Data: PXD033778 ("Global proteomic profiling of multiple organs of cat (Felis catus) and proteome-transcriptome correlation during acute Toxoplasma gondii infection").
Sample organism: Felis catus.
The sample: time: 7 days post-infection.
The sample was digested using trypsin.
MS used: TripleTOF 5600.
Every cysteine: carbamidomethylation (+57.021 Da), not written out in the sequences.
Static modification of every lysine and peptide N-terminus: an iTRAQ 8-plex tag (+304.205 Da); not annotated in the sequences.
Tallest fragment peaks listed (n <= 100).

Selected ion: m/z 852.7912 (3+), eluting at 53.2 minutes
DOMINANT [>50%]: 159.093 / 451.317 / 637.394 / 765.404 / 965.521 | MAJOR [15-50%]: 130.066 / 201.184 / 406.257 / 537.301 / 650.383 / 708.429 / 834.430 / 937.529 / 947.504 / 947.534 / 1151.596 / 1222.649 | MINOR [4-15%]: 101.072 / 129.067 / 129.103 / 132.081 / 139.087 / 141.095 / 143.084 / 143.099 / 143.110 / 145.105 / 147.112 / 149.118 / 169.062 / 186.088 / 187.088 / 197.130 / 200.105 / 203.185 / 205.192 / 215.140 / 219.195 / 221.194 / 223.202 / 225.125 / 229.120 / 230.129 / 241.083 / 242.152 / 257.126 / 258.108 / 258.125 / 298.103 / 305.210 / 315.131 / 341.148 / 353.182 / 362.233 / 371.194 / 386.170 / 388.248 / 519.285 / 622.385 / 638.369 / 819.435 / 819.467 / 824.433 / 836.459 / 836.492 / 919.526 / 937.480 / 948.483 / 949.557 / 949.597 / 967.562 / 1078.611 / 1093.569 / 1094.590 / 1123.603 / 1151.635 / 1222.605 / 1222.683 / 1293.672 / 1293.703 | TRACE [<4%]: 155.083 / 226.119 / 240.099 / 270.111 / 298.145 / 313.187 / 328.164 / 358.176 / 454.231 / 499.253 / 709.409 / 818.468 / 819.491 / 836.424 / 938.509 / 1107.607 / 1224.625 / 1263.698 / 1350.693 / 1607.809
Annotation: 451.317 -> y1 +K, 637.394 -> y2 +W, 708.429 -> y3 +A, 836.492 -> y4 +Q, 949.557 -> y5 +L, 1078.611 -> y6 +E, 1263.698 -> y8 +GQ, 406.257 -> b1 +T, 537.301 -> b2 +M, 650.383 -> b3 +L, 765.404 -> b4 +D, 965.521 -> b6 +SL, 1151.596 -> b7 +W, 1222.649 -> b8 +A, 1293.672 -> b9 +A, 1350.693 -> b10 +G, 1607.809 -> b12 +QE, 819.467 -> y4-NH3, 519.285 -> b2-H2O, 834.430 -> b5-H2O, 947.504 -> b6-H2O, 622.385 -> a3, 937.529 -> a6, 1123.603 -> a7, 129.067 -> AG internal, 186.088 -> GQ internal, 230.129 -> WA-CO internal, 258.108 -> QE internal, 258.125 -> WA internal, 313.187 -> LQA internal, 159.093 -> Imm-W, 305.210 -> tag ion
ID: TMLDSLWAAGQELQAWK, probability 99%
Molecular formula: C102[13C]14H182N28[15N]2O32S
Theoretical neutral mass: 2555.3668 Da
Bond coverage: 15 of 16
Source protein: Triokinase/FMN cyclase (TKFC, A0ABI8AB51)
Protein positions: 494-510
Precursor neutral mass: 2555.352 Da
Order not fixed by the main ion series: S5-L6